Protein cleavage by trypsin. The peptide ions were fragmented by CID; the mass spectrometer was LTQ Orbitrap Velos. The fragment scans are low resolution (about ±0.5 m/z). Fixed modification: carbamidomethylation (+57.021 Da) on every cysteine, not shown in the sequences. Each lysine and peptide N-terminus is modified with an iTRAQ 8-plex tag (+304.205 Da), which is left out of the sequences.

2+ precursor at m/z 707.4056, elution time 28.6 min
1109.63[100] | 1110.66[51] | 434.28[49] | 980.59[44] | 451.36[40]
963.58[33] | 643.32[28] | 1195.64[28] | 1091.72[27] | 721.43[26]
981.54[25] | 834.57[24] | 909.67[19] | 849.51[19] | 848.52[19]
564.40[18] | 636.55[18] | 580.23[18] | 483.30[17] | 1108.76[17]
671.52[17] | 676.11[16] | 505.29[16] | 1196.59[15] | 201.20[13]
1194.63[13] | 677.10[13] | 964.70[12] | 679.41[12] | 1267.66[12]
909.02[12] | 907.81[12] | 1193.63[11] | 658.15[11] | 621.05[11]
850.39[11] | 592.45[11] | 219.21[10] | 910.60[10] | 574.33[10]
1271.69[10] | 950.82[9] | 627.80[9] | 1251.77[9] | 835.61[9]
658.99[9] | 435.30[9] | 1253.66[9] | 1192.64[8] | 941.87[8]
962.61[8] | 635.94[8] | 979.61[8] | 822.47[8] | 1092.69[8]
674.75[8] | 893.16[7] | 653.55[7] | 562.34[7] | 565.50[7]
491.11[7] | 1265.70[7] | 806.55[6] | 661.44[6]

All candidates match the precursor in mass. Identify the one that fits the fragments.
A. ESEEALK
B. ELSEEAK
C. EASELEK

Option C. Count of matched b and y ions: 8 for A, 5 for B and 12 for C.

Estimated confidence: near certain, 98%
Explained peaks: 434.28 b1, 435.30 b1 isotope, 451.36 y1, 491.11 y6(2+), 505.29 b2, 562.34 y2-H2O, 564.40 a3, 574.33 b3-H2O, 592.45 b3, 721.43 b4, 806.55 a5, 822.47 y4, 834.57 b5, 835.61 b5 isotope, 909.67 y5, 910.60 y5 isotope, 962.61 y6-H2O, 963.58 b6, 964.70 b6 isotope, 980.59 y6, 981.54 y6 isotope